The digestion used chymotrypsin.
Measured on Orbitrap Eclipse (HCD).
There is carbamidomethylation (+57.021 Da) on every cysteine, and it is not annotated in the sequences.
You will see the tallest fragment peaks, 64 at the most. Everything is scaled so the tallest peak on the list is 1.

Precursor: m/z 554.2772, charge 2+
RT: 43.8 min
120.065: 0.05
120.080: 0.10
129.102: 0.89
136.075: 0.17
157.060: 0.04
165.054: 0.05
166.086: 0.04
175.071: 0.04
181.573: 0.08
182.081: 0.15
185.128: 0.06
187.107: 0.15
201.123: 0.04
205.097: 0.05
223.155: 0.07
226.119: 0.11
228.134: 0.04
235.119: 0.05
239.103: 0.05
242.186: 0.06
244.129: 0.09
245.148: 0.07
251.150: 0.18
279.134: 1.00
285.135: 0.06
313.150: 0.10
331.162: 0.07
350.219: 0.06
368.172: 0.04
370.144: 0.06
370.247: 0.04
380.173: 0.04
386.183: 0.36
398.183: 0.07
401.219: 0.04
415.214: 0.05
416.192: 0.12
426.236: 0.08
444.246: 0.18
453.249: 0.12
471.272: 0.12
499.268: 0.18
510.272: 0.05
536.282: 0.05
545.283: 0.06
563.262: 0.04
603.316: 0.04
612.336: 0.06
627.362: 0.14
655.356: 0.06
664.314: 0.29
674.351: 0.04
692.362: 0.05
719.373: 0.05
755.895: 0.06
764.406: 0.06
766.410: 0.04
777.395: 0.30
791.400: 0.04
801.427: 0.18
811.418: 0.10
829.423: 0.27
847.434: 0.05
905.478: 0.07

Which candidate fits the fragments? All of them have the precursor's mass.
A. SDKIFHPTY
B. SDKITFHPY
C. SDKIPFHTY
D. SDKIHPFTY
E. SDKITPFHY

Answer: B
Number of matched b and y ions: 7 for A, 12 for B, 7 for C, 7 for D and 9 for E.

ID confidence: confident
Fragment ions: 120.080 (imm(F)), 136.075 (imm(Y)), 175.071 (a2), 182.081 (y1), 235.119 (int. HP), 242.186 (int. KI), 244.129 (int. DK), 279.134 (y2), 285.135 (int. FH), 313.150 (b3-18), 331.162 (b3), 368.172 (int. TFH-18), 386.183 (int. TFH), 398.183 (y3-18), 415.214 (b7^2), 416.192 (y3), 426.236 (b4-18), 444.246 (b4), 453.249 (y7^2), 499.268 (int. ITFH), 563.262 (y4), 664.314 (y5), 674.351 (b6-18), 692.362 (b6), 777.395 (y6), 801.427 (a7), 811.418 (b7-18), 829.423 (b7)